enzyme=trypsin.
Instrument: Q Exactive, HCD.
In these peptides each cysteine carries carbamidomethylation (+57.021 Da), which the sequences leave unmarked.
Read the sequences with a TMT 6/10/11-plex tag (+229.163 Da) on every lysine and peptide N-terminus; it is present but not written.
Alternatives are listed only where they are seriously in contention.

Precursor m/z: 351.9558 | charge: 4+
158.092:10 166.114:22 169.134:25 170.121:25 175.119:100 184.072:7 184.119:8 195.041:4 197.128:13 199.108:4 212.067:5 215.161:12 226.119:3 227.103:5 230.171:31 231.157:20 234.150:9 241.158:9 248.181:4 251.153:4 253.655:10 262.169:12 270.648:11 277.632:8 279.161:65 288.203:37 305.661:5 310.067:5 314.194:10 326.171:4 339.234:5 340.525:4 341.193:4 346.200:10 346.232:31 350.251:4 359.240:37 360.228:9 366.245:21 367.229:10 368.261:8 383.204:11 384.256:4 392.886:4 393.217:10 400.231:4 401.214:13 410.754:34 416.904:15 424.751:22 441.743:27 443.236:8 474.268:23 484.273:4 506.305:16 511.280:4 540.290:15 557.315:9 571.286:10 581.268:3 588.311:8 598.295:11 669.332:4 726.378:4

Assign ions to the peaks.
175.119 (y1), 166.114 (y2^2+), 557.315 (y4), 279.161 (y4^2+), 393.217 (y6^2+), 441.743 (y7^2+), 367.229 (b1), 184.119 (b1^2+), 262.169 (b2^2+), 360.228 (b4^2+), 424.751 (b5^2+), 158.092 (y1-NH3), 314.194 (y2-NH3), 443.236 (y3-NH3), 540.290 (y4-NH3), 270.648 (y4-NH3^2+), 669.332 (y5-NH3), 511.280 (y8-NH3^2+), 506.305 (b2-NH3), 253.655 (b2-NH3^2+), 339.234 (a1), 169.134 (internal-PV-CO), 197.128 (internal-PV), 199.108 (internal-EP-CO), 227.103 (internal-EP), 326.171 (internal-PVE), 383.204 (internal-PER), 230.171 (tag ion)

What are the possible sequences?
HRPVEPERR
Probability correct: 99%
Other candidates: none